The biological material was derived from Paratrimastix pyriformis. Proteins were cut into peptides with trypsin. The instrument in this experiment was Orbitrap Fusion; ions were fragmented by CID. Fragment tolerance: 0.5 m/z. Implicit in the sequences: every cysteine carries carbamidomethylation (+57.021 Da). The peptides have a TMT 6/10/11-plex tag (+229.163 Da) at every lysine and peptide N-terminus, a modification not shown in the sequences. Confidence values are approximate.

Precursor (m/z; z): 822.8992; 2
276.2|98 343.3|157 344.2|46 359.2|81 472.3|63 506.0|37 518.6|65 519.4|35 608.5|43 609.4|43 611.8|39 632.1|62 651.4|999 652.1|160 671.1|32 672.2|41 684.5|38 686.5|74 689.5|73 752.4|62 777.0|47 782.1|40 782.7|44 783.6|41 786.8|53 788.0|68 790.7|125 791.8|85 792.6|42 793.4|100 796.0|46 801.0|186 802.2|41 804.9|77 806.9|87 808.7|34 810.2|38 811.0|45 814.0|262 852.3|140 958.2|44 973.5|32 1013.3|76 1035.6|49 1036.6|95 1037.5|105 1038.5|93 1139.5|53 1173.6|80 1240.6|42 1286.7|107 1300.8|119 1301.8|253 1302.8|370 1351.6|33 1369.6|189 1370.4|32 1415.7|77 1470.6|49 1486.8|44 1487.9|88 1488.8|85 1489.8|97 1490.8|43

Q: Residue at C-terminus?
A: It is arginine (R).

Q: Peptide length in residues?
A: The peptide is 11 residues long.

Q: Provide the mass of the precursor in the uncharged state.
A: 1643.784 Da, where the mass equals 2 times (m/z − 1.00728).

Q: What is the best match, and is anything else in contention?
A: {"ELCGYWTTETR": "confident, 99%"}

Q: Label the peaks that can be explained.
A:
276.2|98[y2] 343.3|157[unknown] 344.2|46[unknown] 359.2|81[b1] 472.3|63[b2] 506.0|37[unknown] 518.6|65[unknown] 519.4|35[unknown] 608.5|43[unknown] 609.4|43[unknown] 611.8|39[unknown] 632.1|62[unknown] 651.4|999[unknown] 652.1|160[unknown] 671.1|32[unknown] 672.2|41[unknown] 684.5|38[unknown] 686.5|74[unknown] 689.5|73[b4] 752.4|62[unknown] 777.0|47[unknown] 782.1|40[unknown] 782.7|44[unknown] 783.6|41[unknown] 786.8|53[unknown] 788.0|68[unknown] 790.7|125[unknown] 791.8|85[unknown] 792.6|42[unknown] 793.4|100[y6] 796.0|46[unknown] 801.0|186[unknown] 802.2|41[unknown] 804.9|77[unknown] 806.9|87[unknown] 808.7|34[unknown] 810.2|38[unknown] 811.0|45[unknown] 814.0|262[parent-H2O++] 852.3|140[b5] 958.2|44[unknown] 973.5|32[unknown] 1013.3|76[unknown] 1035.6|49[unknown] 1036.6|95[unknown] 1037.5|105[unknown] 1038.5|93[b6] 1139.5|53[b7] 1173.6|80[y9] 1240.6|42[b8] 1286.7|107[y10] 1300.8|119[unknown] 1301.8|253[unknown] 1302.8|370[unknown] 1351.6|33[b9-H2O] 1369.6|189[b9] 1370.4|32[unknown] 1415.7|77[unknown] 1470.6|49[b10] 1486.8|44[unknown] 1487.9|88[unknown] 1488.8|85[unknown] 1489.8|97[unknown] 1490.8|43[unknown]

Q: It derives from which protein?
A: Uncharacterized protein (PAPYR_4619, A0ABQ8UJD7), residues 960 to 970.

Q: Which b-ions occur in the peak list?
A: b1, b2, b4, b5, b6, b7, b8, b9 and b10.